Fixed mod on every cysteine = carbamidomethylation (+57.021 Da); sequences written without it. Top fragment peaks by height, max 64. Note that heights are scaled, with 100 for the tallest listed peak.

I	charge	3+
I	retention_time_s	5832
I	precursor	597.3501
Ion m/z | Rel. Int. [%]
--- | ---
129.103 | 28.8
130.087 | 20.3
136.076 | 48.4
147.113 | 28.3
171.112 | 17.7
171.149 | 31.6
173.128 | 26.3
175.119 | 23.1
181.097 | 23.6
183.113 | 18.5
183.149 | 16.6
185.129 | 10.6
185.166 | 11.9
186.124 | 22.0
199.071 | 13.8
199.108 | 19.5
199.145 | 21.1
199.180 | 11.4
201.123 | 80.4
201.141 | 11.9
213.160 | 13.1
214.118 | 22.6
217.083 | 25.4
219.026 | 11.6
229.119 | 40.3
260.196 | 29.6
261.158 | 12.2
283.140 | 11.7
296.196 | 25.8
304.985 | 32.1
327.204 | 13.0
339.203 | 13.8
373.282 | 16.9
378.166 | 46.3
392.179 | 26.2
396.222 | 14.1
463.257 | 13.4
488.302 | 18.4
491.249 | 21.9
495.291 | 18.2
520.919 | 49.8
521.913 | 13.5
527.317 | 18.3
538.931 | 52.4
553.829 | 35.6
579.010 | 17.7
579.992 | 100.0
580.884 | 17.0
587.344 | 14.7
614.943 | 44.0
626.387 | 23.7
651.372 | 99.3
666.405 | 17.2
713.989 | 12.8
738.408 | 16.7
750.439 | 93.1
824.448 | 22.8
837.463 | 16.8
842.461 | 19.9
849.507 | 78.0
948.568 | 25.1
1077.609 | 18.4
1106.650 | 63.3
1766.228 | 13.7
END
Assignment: LSLVNVSEVVVYDIIK (prob. 99%)
Modified residues: none; Chemical formula: C83H140N18O25; Monoisotopic mass: 1789.0237 Da; Bond coverage: 12 of 15; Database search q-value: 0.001; Neutral mass: 1789.028 Da; Order not fixed by the main ion series: L1-S2, L3-N5
Marked peaks:
y(1)-H2O 129.103
y(1)-NH3 130.087
Imm-Y 136.076
y(1) 147.113
a(2) 173.128
b(2)-H2O 183.113
b(2) 201.123
y(2) 260.196
b(3)-H2O 296.196
int(LVN) 327.204
y(3) 373.282
int(VYD) 378.166
int(YDI) 392.179
y(4) 488.302
int(VYDI) 491.249
b(5) 527.317
b(6) 626.387
y(5) 651.372
y(6) 750.439
b(8)-H2O 824.448
b(8) 842.461
y(7) 849.507
y(8) 948.568
y(9) 1077.609

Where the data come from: For digestion, trypsin was used. Spectra were recorded on Q Exactive HF-X using HCD fragmentation.